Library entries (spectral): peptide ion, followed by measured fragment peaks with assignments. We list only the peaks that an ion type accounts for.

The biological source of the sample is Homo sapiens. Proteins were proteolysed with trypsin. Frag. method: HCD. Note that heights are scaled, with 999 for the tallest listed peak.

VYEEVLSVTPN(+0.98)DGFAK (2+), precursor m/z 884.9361
1248.64 | 45 (y12)
1149.58 | 460 (y11)
1132.55 | 55 (y11-NH3)
1036.50 | 598 (y10)
1002.50 | 123 (b9-H2O)
949.46 | 241 (y9)
850.40 | 452 (y8)
833.38 | 61 (y8-NH3)
749.35 | 999 (y7)
733.37 | 56 (b6)
731.34 | 179 (y7-H2O)
652.29 | 377 (y6)
620.30 | 208 (b5)
592.30 | 122 (a5)
537.27 | 368 (y5)
521.22 | 480 (b4)
422.24 | 271 (y4)
422.16 | 246 (YEE internal)
392.18 | 175 (b3)
358.16 | 209 (EEV internal)
340.15 | 137 (EEV-H2O internal)
298.18 | 159 (VTP internal)
293.11 | 231 (YE internal)
263.14 | 302 (b2)
259.09 | 252 (EE internal)
235.14 | 354 (a2)
229.12 | 150 (EV internal)
218.15 | 53 (y2)
201.12 | 75 (y2-NH3)
147.11 | 152 (y1)
136.08 | 516 (imm(Y))
130.09 | 48 (y1-NH3)
129.10 | 136 (y1-H2O)
120.08 | 201 (imm(F))
102.06 | 102 (imm(E))
Certainty: 0.99